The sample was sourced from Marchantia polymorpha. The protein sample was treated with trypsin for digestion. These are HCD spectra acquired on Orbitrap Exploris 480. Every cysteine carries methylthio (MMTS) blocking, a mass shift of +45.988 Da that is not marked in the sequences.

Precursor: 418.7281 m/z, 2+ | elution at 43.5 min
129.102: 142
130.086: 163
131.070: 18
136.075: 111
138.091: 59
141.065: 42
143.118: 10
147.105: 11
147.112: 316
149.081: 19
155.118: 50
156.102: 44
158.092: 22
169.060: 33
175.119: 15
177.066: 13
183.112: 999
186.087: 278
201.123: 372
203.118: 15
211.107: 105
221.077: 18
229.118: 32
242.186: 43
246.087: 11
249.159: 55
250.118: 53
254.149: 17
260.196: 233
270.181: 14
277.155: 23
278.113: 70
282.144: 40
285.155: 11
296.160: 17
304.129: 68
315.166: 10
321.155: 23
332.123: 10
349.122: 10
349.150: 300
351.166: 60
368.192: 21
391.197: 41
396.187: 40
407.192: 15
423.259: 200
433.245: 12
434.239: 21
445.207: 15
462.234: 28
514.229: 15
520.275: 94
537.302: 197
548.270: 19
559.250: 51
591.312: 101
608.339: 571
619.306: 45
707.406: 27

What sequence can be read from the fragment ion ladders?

Precursor (2+) at m/z 418.7281: neutral mass 835.442 Da.

y ladder (C-terminus first), start = water + proton (19.018):
y1 147.112: +128.094 = K
y2 260.196: +113.084 = L/I
y3 423.259: +163.063 = Y
y4 537.302: +114.043 = N
y5 608.339: +71.037 = A
y6 707.406: +99.067 = V
How far from the last y ion to MH+? 129.04 = E

Matched to EVANYLK, 835.444 Da calc. Note that the steps do not separate L from I.

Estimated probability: 99%
Peaks accounted for:
608.339: y5
201.123: a2
147.112: y1
349.150: ANY internal
186.087: AN internal
260.196: y2
423.259: y3
537.302: y4
130.086: y1-NH3
129.102: y1-H2O
136.075: Y immonium
211.107: b2-H2O
591.312: y5-NH3
520.275: y4-NH3
278.113: NY internal
249.159: YL-CO internal
250.118: NY-CO internal
559.250: b5-H2O
242.186: y2-H2O
391.197: NYL internal
396.187: b4-H2O
282.144: b3-H2O
229.118: b2
462.234: ANYL internal
707.406: y6
277.155: YL internal
158.092: AN-CO internal
296.160: y5-NH3²⁺
285.155: VAN internal